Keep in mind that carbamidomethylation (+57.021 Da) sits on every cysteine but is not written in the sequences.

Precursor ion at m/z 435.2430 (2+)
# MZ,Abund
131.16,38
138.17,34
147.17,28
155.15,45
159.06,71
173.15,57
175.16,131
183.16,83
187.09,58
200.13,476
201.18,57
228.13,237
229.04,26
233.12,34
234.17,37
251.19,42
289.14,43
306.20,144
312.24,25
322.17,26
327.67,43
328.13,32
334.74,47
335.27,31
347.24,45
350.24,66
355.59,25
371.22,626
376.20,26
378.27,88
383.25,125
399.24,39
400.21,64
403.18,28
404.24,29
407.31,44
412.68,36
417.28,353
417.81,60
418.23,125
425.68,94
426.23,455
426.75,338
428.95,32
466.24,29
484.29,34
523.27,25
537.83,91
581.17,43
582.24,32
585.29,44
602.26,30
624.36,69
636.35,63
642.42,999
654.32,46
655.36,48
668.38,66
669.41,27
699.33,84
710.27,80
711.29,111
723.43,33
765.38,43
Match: NLGTHLSK
Assignment confidence: 0.99
Molecular formula: C37H64N12O12
Monoisotopic mass: 868.4767 Da
Share of listed intensity explained: 41%
Cleavages seen: 7 of 7
Source protein: Arf-GAP domain-containing protein (AB1Y20_006261, A0AB34J5G3)
Location: 105-112
Taxon: Prymnesium parvum
Measured neutral mass: 868.471 Da
Residues whose order the peaks leave open: none
Peak identities: 147.17: y1 | 200.13: a2 | 228.13: b2 | 234.17: y2 | 347.24: y3 | 378.27: y7++ | 426.23: p-H2O++ | 466.24: y4-H2O | 484.29: y4 | 523.27: b5 | 585.29: y5 | 624.36: y6-H2O | 636.35: b6 | 642.42: y6 | 723.43: b7

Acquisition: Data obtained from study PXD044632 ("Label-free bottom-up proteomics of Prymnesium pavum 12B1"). Taxon: Prymnesium parvum. The sample: strain: 12B1; material: lyophilized cell pellet; extract: tryptic peptides (urea/SDS lysate). Protein cleavage by trypsin. Acquisition details: instrument Orbitrap Fusion, fragmentation CID. Fragments were measured at unit resolution, so match them within 0.5 m/z.